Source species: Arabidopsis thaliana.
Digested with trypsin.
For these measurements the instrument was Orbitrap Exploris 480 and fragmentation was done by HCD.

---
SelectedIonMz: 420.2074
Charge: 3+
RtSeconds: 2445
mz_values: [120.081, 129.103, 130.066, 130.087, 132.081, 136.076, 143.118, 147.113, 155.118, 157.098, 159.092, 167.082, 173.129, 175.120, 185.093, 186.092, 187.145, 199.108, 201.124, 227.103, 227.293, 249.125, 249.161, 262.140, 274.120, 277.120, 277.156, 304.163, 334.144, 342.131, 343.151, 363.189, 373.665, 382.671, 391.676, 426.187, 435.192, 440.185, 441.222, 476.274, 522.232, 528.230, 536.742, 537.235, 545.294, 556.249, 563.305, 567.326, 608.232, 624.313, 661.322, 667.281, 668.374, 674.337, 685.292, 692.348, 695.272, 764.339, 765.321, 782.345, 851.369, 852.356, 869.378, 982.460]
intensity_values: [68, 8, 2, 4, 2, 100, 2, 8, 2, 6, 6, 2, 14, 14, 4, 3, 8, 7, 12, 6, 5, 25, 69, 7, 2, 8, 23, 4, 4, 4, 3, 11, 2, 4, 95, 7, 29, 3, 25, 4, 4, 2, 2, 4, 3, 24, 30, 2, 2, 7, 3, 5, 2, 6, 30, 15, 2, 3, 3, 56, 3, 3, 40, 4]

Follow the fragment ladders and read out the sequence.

The precursor at m/z 420.2074 with charge 3+ has a neutral mass of 1257.600 Da.

y-ion ladder, read starting at the C-terminus, from H2O plus a proton (19.018):
y1 175.120: +156.102 = R
y2 304.163: +129.043 = E
y3 441.222: +137.059 = H
y4 556.249: +115.027 = D
y5 685.292: +129.043 = E
y6 782.345: +97.053 = P
y7 869.378: +87.033 = S
y8 982.460: +113.082 = L/I
Subtract the last y ion from the whole peptide (MH+): 276.15 = a mass that would fit L/I + Y

These steps get as far as [276.15 Da]LSPEDHER, leaving the gaps open. I and L are not distinguished.

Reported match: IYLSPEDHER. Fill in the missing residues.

The gap of 276.15 is IY, calculated 276.147.
Whole peptide: calculated 1257.599 Da, measured 1257.600.

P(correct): 99%
Ion assignments:
  136.076 imm Y
  391.676 y6++
  249.161 a2
  782.345 y6
  869.378 y7
  685.292 y5
  435.192 y7++
  441.222 y3
  556.249 y4
  277.156 b2
  173.129 int LS-CO
  175.120 y1
  201.124 int LS
  199.108 int PE-CO
  426.187 y7-H2O++
  157.098 int SP-CO
  227.103 int PE
  667.281 y5-H2O
  304.163 y2
  334.144 y5-H2O++
  982.460 y8
  342.131 int PED
  185.093 int SP
  382.671 y6-H2O++
  765.321 y6-NH3
  764.339 y6-H2O
  851.369 y7-H2O
  343.151 y5++
  852.356 y7-NH3
  608.232 int PEDHE
  167.082 int SP-H2O